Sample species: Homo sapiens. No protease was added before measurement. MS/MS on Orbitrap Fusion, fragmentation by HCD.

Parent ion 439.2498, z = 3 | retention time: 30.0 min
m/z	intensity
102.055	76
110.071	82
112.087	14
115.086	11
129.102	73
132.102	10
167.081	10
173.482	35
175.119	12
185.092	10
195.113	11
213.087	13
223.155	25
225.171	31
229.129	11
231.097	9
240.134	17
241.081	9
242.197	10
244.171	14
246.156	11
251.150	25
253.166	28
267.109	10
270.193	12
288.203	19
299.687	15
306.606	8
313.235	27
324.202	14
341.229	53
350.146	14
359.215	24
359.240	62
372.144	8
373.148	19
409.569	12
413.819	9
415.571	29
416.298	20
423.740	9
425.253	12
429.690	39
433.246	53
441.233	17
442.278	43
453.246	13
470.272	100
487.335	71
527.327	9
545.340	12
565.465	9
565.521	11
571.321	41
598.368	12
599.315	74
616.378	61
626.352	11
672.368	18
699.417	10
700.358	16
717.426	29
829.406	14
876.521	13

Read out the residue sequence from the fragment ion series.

The precursor at m/z 439.2498 with charge 3+ has a neutral mass of 1314.728 Da.

y ions: C-terminus first, starting mass water plus a proton (19.018):
y2 246.156: +227.138 = maybe A + R, or L/I + N, or Q + V; order not shown
y3 359.240: +113.084 = L/I
y4 487.335: +128.095 = K
y5 616.378: +129.043 = E
y6 717.426: +101.048 = T
Last y ion to MH+: 598.31 = a stretch of undetermined residues

In the b series, reading runs from the N-terminus and begins at a proton (1.007):
b2 270.193: +269.186 = maybe L/I + R; order not shown
b3 341.229: +71.036 = A
b4 470.272: +129.043 = E
b5 599.315: +129.043 = E
b6 700.358: +101.043 = T
b7 829.406: +129.048 = E

These singly charged ions give only part of the sequence: <gap 269.186>AEETEKL<gap 227.138>. L = Leu or Ile.

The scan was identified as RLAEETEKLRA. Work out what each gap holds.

RL accounts for the 269.186 gap (calc. 269.185).
RA accounts for the 227.138 gap (calc. 227.138).
The peptide's calculated mass is 1314.726 Da.

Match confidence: very strong, 99%
Fragment annotation:
470.272: b4
102.055: imm(E)
599.315: b5
487.335: y4
359.240: y3
616.378: y5
341.229: b3
433.246: parent-H2O+++
442.278: a4
571.321: a5
717.426: y6
253.166: b2-NH3
313.235: a3
359.215: y6++
672.368: a6
700.358: b6
299.687: y5-H2O++
829.406: b7
244.171: y4++
112.087: imm(R-NH3)
324.202: b3-NH3
453.246: b4-NH3
213.087: ET-H2O internal
598.368: y5-H2O
270.193: b2
229.129: y2-NH3
246.156: y2
242.197: a2
699.417: y6-H2O
527.327: EKLR internal
231.097: ET internal
423.740: y7++